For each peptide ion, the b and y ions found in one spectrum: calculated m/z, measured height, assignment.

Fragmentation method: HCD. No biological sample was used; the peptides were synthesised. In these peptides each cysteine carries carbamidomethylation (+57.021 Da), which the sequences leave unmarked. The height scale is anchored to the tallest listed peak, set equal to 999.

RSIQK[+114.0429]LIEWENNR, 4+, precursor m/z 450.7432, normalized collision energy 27
175.119	70	y1
202.106	10	y3^2+
243.145	70	b4^2+
244.140	70	b2
266.627	20	y4^2+
289.162	120	y2
357.224	330	b3
359.667	60	y5^2+
364.214	170	b5^2+
403.205	999	y3
420.756	190	b6^2+
477.298	80	b7^2+
480.730	20	y7^2+
485.283	539	b4
532.247	639	y4
541.819	120	b8^2+
634.859	90	b9^2+
658.341	100	y9^2+
718.327	360	y5
727.421	140	b5
822.429	30	y12^2+
840.505	140	b6
847.369	180	y6
953.589	40	b7
960.453	70	y7
1082.632	50	b8

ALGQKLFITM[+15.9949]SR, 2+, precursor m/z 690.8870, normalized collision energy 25
175.119	130	y1
185.128	330	b2
242.150	80	b3
262.151	50	y2
370.208	360	b4
409.186	100	y3
498.303	190	b5
506.286	170	y8^2+
510.234	440	y4
570.316	90	y9^2+
598.826	999	y10^2+
611.388	599	b6
623.318	410	y5
655.368	180	y11^2+
758.456	220	b7
770.387	989	y6
871.540	210	b8
883.471	949	y7
1011.566	400	y8
1139.624	60	y9
1196.646	160	y10

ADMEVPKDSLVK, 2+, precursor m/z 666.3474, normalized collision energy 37
147.113	270	y1
187.071	150	b2
246.181	130	y2
318.112	290	b3
359.265	40	y3
393.740	130	y7^2+
443.274	20	y8^2+
446.297	200	y4
447.154	340	b4
546.223	40	b5
561.324	150	y5
573.315	20	y10^2+
689.419	80	y6
786.472	999	y7
885.540	170	y8
973.430	50	b9
1014.583	80	y9
1145.623	40	y10

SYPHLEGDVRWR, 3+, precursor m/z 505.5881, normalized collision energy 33
175.119	30	y1
251.103	40	b2
308.688	999	y4^2+
361.198	20	y2
394.712	40	y6^2+
459.233	70	y7^2+
485.214	10	b4
515.775	340	y8^2+
584.305	300	y9^2+
616.368	50	y4
632.831	589	y10^2+
788.416	20	y6
899.389	20	b8
917.459	20	y7
1030.543	20	y8